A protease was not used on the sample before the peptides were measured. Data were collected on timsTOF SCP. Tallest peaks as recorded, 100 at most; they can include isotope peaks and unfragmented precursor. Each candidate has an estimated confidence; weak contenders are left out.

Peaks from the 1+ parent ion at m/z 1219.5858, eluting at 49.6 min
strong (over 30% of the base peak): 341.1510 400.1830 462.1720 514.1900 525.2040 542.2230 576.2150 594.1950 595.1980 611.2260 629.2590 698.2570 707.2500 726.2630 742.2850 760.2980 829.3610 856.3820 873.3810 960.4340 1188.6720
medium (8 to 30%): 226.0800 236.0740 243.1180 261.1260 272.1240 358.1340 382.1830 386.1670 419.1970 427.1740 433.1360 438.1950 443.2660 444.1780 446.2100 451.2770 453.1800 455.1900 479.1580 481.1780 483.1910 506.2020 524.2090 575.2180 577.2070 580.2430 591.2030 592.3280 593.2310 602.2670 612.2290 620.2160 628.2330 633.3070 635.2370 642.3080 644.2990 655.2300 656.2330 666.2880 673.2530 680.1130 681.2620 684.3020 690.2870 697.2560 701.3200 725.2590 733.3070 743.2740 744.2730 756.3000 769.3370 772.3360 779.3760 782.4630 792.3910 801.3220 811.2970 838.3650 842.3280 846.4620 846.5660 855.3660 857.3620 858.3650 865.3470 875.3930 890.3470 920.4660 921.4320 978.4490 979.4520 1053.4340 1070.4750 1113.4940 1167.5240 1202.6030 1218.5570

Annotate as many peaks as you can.
792.3910 = y7; 920.4660 = y8; 542.2230 = b5; 629.2590 = b6; 760.2980 = b7; 873.3810 = b8; 960.4340 = b9; 524.2090 = b5-H2O; 525.2040 = b5-NH3; 611.2260 = b6-H2O; 742.2850 = b7-H2O; 743.2740 = b7-NH3; 855.3660 = b8-H2O; 856.3820 = b8-NH3; 1070.4750 = b10-H2O; 272.1240 = a3; 341.1510 = PDQ internal; 358.1340 = DQN internal; 419.1970 = SMLS internal; 446.2100 = NSML internal; 455.1900 = PDQN internal; 612.2290 = b6-H2O isotope

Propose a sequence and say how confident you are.
  SPDQNSMLSQL, probability 99%

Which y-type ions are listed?
y7 and y8.

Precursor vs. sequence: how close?
The theoretical m/z is 1219.5623, which gives an error of +19.2 ppm.

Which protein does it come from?
Histone acetyltransferase p300 (EP300, Q09472), residues 2366 to 2376.

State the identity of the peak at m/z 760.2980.
m/z 760.2980 represents b7, namely the first 7 residues (SPDQNSM), charge 1+.